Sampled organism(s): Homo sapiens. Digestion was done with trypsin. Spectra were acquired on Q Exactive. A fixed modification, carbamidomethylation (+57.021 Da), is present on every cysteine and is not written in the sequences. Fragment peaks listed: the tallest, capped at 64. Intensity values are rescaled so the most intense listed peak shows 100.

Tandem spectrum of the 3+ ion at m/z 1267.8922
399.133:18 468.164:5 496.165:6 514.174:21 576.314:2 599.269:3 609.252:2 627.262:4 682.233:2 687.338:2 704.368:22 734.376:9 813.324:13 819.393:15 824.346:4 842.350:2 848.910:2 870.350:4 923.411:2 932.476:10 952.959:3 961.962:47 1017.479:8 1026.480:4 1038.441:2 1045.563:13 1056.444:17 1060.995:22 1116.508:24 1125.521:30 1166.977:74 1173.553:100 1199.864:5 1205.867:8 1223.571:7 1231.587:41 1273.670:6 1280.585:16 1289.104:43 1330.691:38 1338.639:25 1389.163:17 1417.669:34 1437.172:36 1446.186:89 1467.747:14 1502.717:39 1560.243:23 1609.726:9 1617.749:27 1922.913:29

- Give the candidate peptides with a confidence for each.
  ADPGEDDLGGTVDIVES(ph)EPENDHGVELLDQNSSIR [99%]

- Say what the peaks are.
  internal PGEDD: 514.17
y5: 576.31
internal PGEDDL: 627.26
b7-18: 682.23
y6-17: 687.34
y6: 704.37
y13^2: 734.38
b8: 813.32
y7: 819.39
a9: 842.35
y15^2: 848.91
b9: 870.35
y8: 932.48
y17-18^2: 952.96
y17^2: 961.96
y18-18^2: 1017.48
y18^2: 1026.48
y9: 1045.56
y19-98^2: 1061.00
y20-98^2: 1125.52
y33^3: 1205.87
y22-98^2: 1231.59
y11: 1273.67
y22^2: 1280.59
y23-98^2: 1289.10
y12: 1330.69
y24-98^2: 1338.64
y25-98^2: 1389.16
y26-98^2: 1417.67
y27-98^2: 1446.19
y13: 1467.75
y28-98^2: 1502.72
y29-98^2: 1560.24
y30-98^2: 1617.75
y17: 1922.91